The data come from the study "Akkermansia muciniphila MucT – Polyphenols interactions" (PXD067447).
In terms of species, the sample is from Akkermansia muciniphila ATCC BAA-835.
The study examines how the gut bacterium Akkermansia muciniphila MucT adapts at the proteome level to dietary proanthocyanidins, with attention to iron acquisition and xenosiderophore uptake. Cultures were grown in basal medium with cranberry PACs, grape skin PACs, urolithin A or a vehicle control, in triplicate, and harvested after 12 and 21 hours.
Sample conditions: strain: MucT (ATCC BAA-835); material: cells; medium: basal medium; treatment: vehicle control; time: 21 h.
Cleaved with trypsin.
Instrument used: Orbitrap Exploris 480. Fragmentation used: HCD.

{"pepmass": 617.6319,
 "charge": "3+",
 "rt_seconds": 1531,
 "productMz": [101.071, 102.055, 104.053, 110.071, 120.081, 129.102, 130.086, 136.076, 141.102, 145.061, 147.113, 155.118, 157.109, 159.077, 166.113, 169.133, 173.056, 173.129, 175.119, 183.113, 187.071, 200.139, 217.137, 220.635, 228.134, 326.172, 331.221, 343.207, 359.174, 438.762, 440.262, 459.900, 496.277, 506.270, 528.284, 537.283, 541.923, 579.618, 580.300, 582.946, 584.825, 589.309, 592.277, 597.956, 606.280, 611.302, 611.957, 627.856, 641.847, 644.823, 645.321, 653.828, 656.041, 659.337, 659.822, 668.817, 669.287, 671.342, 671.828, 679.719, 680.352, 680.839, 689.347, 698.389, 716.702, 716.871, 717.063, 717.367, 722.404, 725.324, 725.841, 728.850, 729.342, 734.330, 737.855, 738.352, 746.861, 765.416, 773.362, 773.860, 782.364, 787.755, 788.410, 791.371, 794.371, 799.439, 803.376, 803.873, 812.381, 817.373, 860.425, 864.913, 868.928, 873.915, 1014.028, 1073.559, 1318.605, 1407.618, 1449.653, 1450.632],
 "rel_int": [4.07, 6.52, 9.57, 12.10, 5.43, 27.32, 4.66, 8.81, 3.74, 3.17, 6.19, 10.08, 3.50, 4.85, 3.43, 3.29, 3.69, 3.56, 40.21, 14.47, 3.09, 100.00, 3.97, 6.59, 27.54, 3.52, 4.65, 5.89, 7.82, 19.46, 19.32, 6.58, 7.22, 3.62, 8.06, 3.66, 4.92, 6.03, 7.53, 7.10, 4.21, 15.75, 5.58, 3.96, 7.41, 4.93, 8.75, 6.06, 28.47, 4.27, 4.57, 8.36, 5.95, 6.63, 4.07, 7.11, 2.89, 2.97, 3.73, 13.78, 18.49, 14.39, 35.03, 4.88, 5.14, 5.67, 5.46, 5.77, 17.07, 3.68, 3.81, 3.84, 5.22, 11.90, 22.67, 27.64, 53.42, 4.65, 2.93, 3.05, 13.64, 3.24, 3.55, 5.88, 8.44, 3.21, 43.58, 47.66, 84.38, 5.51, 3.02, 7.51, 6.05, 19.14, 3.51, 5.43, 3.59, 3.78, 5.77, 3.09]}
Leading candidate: NLMDAEGEDRIFERR
P(correct): 99%
Elemental formula: C76H123N25O27S; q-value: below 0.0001; From protein: Alpha amylase catalytic region (Amuc_1637, B2UM13); Residues: 536-550; Protein's organism: Akkermansia muciniphila; Precursor neutral mass: 1849.874 Da
Interpreted peaks:
102.055 imm E
104.053 imm M
120.081 imm F
157.109 y1-H2O
159.077 int DA-CO
166.113 y2^2
175.119 y1
187.071 int DA
200.139 a2
228.134 b2
331.221 y2
359.174 b3
438.762 y6^2
496.277 y7^2
541.923 y13^3
579.618 y14^3
580.300 y9-H2O^2
589.309 y9^2
611.957 parent-NH3^3
644.823 y10-H2O^2
645.321 y10-NH3^2
653.828 y10^2
680.839 y11-NH3^2
689.347 y11^2
737.855 y12-H2O^2
738.352 y12-NH3^2
746.861 y12^2
803.376 y13-H2O^2
803.873 y13-NH3^2
812.381 y13^2
868.928 y14^2